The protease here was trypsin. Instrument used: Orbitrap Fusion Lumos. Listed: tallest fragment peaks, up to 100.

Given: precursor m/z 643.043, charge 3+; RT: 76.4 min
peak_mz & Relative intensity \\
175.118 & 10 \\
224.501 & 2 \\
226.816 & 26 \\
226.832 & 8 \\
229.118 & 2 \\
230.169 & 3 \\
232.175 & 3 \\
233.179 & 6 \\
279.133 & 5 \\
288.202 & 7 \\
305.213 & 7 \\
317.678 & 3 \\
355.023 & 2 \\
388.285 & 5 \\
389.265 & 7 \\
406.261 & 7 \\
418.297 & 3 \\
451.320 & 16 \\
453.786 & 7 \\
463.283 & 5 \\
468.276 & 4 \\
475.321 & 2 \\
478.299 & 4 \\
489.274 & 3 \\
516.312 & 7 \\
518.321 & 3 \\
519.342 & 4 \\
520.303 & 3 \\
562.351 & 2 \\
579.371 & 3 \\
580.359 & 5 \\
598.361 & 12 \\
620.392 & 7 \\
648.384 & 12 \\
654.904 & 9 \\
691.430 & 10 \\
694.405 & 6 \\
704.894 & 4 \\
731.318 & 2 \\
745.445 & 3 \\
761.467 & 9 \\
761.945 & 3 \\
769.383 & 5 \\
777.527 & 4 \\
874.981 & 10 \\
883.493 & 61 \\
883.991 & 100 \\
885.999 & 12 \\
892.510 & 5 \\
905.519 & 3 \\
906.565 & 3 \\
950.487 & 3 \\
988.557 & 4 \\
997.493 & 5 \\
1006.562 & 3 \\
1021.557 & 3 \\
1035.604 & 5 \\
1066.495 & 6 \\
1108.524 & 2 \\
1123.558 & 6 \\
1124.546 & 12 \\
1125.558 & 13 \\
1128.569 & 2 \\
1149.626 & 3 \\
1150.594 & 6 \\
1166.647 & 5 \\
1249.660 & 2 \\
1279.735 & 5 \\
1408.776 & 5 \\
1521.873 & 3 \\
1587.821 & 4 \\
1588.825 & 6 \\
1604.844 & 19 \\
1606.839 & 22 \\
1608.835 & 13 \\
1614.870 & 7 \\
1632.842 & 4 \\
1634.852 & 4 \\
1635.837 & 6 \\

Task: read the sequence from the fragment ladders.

Precursor m/z 643.043 at 3+ works out to 1926.107 Da neutral mass.

y-ion series, C-terminus onward, starting at 19.018 (water plus a proton):
y1 175.118: +156.100 = R
y ion 777.527: +602.409 = a gap, not read here
y ion 906.565: +129.038 = E
y ion 1035.604: +129.039 = E
y ion 1166.647: +131.043 = M
y ion 1279.735: +113.088 = L/I
y ion 1408.776: +129.041 = E
y ion 1521.873: +113.097 = L/I
Final y -> MH+: 405.24 = T with the terminal +304.21

b ions in order from the N-terminus, measured from a proton (1.007):
b1 406.261: +405.254 = T with the terminal +304.21
b2 519.342: +113.081 = L/I
b3 648.384: +129.042 = E
b4 761.467: +113.083 = L/I
b5 892.510: +131.043 = M
b6 1021.557: +129.047 = E
b7 1150.594: +129.037 = E
b8 1249.660: +99.066 = V
Subtract the last b ion from the whole peptide (MH+, less water): 659.44 = a gap, not read here

Joining the ladders at b 1249.660 and y 175.118: 503.34 = a mass that would fit A + K(+304.21)

Putting the steps together: (+304.21)-TLELMEEV[503.34]R. This is not a full sequence. Any L could be I.

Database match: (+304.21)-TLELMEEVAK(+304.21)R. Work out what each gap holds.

- AK(+304.21): calculated 503.339, observed 503.34
Its calculated mass is 1926.111 Da, and the precursor gives 1926.107.

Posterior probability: 0.99
Assigned peaks:
175.12: y1
305.21: whole tag
389.27: y4^2
406.26: b1
453.79: y5^2
519.34: b2
620.39: a3
648.38: b3
704.89: y9^2
761.47: b4
777.53: y4
892.51: b5
906.57: y5
1021.56: b6
1035.60: y6
1149.63: y7-NH3
1150.59: b7
1166.65: y7
1249.66: b8
1279.74: y8
1408.78: y9
1521.87: y10